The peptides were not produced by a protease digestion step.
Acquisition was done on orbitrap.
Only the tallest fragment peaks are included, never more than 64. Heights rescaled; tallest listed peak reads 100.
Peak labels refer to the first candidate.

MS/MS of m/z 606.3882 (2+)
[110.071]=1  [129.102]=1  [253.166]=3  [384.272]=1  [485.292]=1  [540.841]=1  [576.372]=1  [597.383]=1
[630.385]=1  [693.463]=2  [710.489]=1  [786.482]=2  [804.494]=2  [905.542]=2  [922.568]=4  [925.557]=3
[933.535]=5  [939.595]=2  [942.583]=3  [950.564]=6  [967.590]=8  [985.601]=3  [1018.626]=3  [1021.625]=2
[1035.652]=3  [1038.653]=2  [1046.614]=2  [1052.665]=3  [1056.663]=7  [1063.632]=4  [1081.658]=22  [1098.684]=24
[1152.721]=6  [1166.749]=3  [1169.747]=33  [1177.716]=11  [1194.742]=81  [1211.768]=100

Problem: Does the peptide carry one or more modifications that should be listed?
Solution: Modifications to report: none.

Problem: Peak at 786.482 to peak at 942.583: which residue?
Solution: A residue mass of 156.101, that of arginine (R), matches the observed gap of 156.101.

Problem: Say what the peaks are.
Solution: p at 1211.768, y8 at 1098.684, y8-NH3 at 1081.658, b7 at 967.590, b7-NH3 at 950.564, y7-NH3 at 925.557, y7 at 942.583, b2-NH3 at 253.166, y6 at 786.482, a7 at 939.595, b5-NH3 at 693.463, b5 at 710.489, b8²⁺ at 540.841, p-H2O²⁺ at 597.383, y5 at 630.385

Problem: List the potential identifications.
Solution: IRRRKQELL
ID confidence: 99%

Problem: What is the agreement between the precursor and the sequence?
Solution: The calculated m/z is 606.3884, so the error is -0.3 ppm.

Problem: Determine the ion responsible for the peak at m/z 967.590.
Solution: The peak at m/z 967.590 is b7: the first 7 residues (IRRRKQE), charge 1+.